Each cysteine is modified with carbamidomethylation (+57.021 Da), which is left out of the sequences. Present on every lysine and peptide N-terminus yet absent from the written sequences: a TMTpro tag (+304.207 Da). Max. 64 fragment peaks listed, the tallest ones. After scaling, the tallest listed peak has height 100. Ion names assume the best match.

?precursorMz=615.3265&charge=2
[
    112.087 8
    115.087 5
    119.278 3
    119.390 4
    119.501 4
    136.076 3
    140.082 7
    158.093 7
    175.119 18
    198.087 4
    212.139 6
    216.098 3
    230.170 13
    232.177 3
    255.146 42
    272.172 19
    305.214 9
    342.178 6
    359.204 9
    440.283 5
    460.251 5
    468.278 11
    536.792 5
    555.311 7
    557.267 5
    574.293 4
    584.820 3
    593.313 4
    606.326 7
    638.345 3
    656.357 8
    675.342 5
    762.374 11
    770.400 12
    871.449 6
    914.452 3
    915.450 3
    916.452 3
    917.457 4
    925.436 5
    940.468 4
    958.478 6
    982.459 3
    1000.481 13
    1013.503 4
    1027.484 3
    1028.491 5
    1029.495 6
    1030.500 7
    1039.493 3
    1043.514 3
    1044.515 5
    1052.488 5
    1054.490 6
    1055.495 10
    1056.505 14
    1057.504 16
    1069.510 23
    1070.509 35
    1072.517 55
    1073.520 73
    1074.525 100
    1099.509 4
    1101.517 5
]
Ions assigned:
112.087  imm R-NH3
136.076  imm Y
158.093  y1-NH3
175.119  y1
255.146  y2-NH3
272.172  y2
305.214  whole tag
342.178  y3-NH3
359.204  y3
440.283  a1
460.251  y4
468.278  b1
555.311  b2
557.267  y5-NH3
574.293  y5
606.326  prec-H2O 2+
638.345  b3-H2O
656.357  b3
675.342  y6
762.374  y7
770.400  b4
871.449  b5
940.468  b6-H2O
958.478  b6
Match: YSTNTSPR, confident
Modified residues: only the fixed ones; Error: +1.0 ppm; Matched intensity: 31%; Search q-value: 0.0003; Precursor neutral mass: 1228.638 Da; Order not fixed by the main ion series: none

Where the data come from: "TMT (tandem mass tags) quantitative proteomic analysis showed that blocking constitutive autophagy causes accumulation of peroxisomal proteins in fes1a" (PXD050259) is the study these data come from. Sampled organism(s): Arabidopsis thaliana. The digesting enzyme was trypsin. Run on Q Exactive HF, fragmented with HCD.